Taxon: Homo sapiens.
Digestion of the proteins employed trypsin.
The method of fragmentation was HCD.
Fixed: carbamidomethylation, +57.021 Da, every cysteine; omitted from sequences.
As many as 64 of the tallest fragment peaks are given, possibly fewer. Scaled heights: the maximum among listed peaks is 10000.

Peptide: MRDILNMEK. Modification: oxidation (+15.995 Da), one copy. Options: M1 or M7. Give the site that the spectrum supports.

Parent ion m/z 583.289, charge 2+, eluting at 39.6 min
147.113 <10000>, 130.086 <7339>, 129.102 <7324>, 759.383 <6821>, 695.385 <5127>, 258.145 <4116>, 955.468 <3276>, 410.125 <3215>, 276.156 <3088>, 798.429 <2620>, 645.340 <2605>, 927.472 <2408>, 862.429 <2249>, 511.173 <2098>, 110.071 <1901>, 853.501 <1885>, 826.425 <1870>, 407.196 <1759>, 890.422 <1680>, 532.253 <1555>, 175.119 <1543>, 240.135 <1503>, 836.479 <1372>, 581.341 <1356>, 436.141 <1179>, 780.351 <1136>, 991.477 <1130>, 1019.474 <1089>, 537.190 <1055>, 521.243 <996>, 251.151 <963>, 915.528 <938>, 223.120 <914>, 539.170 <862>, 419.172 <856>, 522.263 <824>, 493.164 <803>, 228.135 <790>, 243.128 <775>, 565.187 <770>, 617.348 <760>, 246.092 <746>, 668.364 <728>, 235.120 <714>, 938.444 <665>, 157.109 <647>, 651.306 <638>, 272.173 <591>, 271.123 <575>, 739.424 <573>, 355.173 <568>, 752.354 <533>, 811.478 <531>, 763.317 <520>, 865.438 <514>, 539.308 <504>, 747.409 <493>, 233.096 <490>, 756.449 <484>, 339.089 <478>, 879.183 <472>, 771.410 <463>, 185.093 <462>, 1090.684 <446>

M1 bears the modification, and the peptide is M[Oxidation]RDILNMEK. Take b5 at 645.340, b6 at 759.383 and y7 at 862.429: this evidence fits M1 and not M7.

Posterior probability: 99%
Peak annotations: 129.102 -> y1-18, 130.086 -> y1-17, 147.113 -> y1, 228.135 -> internal-LN, 246.092 -> internal-NM, 258.145 -> y2-18, 276.156 -> y2, 355.173 -> b3-64, 407.196 -> y3, 419.172 -> b3, 521.243 -> y4, 532.253 -> b4, 581.341 -> b5-64, 617.348 -> a5, 645.340 -> b5, 695.385 -> b6-64, 747.409 -> y6, 759.383 -> b6, 826.425 -> b7-64, 862.429 -> y7, 890.422 -> b7, 955.468 -> b8-64, 991.477 -> a8, 1019.474 -> b8